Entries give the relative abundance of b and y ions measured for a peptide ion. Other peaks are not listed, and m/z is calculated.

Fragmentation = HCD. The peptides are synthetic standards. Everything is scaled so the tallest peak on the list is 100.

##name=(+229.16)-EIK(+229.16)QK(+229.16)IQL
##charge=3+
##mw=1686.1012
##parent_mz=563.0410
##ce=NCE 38
1. 132.102 <8> y1
2. 260.160 <15> y2
3. 359.213 <100> b1
4. 373.245 <5> y3
5. 415.281 <28> b3(2+)
6. 472.297 <36> b2
7. 479.310 <38> b4(2+)
8. 608.413 <62> y6(2+)
9. 657.939 <38> b5(2+)
10. 664.955 <77> y7(2+)
11. 714.481 <15> b6(2+)
12. 730.502 <46> y4
13. 829.555 <5> b3
14. 858.561 <23> y5
END

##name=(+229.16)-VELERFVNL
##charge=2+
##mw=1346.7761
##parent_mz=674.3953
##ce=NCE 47
1. 132.102 <5> y1
2. 246.145 <11> y2
3. 329.239 <53> b1
4. 428.758 <32> b5(2+)
5. 458.281 <100> b2
6. 502.292 <4> b6(2+)
7. 510.280 <1> y8(2+)
8. 551.827 <2> b7(2+)
9. 571.365 <51> b3
10. 608.848 <1> b8(2+)
11. 648.383 <9> y5
12. 700.408 <35> b4
13. 777.425 <7> y6
14. 856.509 <1> b5
15. 890.509 <6> y7
16. 1019.552 <4> y8
END

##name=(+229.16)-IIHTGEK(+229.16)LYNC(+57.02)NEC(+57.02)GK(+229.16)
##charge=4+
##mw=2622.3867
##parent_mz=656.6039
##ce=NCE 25
1. 297.168 <16> y3(2+)
2. 297.202 <4> b3(2+)
3. 343.254 <1> b1
4. 347.726 <7> b4(2+)
5. 361.689 <4> y4(2+)
6. 376.276 <7> y1
7. 413.260 <6> b7(3+)
8. 418.710 <4> y5(2+)
9. 433.297 <51> y2
10. 440.758 <4> b6(2+)
11. 450.955 <14> b8(3+)
12. 456.338 <4> b2
13. 498.726 <5> y6(2+)
14. 505.310 <10> b9(3+)
15. 543.324 <14> b10(3+)
16. 555.747 <3> y7(2+)
17. 593.328 <61> y3
18. 596.667 <17> b11(3+)
19. 619.387 <5> b7(2+)
20. 634.682 <31> b12(3+)
21. 675.929 <8> b8(2+)
22. 677.696 <100> b13(3+)
23. 722.370 <27> y4
24. 723.359 <5> y14(3+)
25. 731.040 <22> b14(3+)
26. 750.047 <2> b15(3+)
27. 757.461 <11> b9(2+)
28. 814.482 <17> b10(2+)
29. 836.413 <10> y5
30. 872.450 <4> y10(2+)
31. 894.498 <9> b11(2+)
32. 951.519 <9> b12(2+)
33. 965.482 <5> y12(2+)
34. 996.444 <4> y6
35. 1016.040 <15> b13(2+)
36. 1110.487 <7> y7
END

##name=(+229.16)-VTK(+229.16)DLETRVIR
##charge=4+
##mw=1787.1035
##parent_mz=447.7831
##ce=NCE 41
1. 175.119 <45> y1
2. 272.190 <4> y4(2+)
3. 288.203 <11> y2
4. 322.714 <67> y5(2+)
5. 329.239 <12> b1
6. 387.271 <23> y3
7. 394.276 <13> b3(2+)
8. 430.286 <6> b2
9. 443.777 <40> y7(2+)
10. 451.789 <100> b4(2+)
11. 467.954 <8> b8(3+)
12. 487.298 <1> y10(3+)
13. 500.977 <1> b9(3+)
14. 501.291 <4> y8(2+)
15. 508.331 <12> b5(2+)
16. 538.671 <4> b10(3+)
17. 572.853 <15> b6(2+)
18. 623.376 <4> b7(2+)
19. 644.420 <2> y5
20. 701.427 <2> b8(2+)
21. 730.443 <6> y10(2+)
22. 773.463 <2> y6
23. 886.547 <2> y7
24. 1001.574 <1> y8
END

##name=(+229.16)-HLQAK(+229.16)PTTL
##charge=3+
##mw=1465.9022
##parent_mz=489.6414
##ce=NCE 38
1. 132.102 <5> y1
2. 184.118 <3> b1(2+)
3. 233.150 <15> y2
4. 240.660 <4> b2(2+)
5. 304.690 <31> b3(2+)
6. 334.197 <3> y3
7. 340.208 <10> b4(2+)
8. 367.229 <45> b1
9. 431.250 <11> y4
10. 518.837 <100> b5(2+)
11. 608.372 <9> b3
12. 617.887 <4> b7(2+)
13. 668.411 <1> b8(2+)
14. 679.409 <7> b4
15. 788.508 <4> y5
16. 859.545 <4> y6
END

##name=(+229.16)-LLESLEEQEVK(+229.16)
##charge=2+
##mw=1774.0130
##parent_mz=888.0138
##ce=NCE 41
1. 343.254 <100> b1
2. 376.276 <66> y1
3. 456.338 <45> b2
4. 475.344 <37> y2
5. 585.381 <58> b3
6. 604.387 <16> y3
7. 672.413 <46> b4
8. 732.445 <13> y4
9. 785.497 <20> b5
10. 861.488 <11> y5
11. 914.540 <25> b6
12. 990.531 <7> y6
13. 1043.582 <16> b7
14. 1103.615 <3> y7
15. 1171.641 <9> b8
16. 1190.647 <6> y8
17. 1300.683 <7> b9
18. 1319.689 <3> y9
19. 1399.752 <1> b10
20. 1432.773 <3> y10
END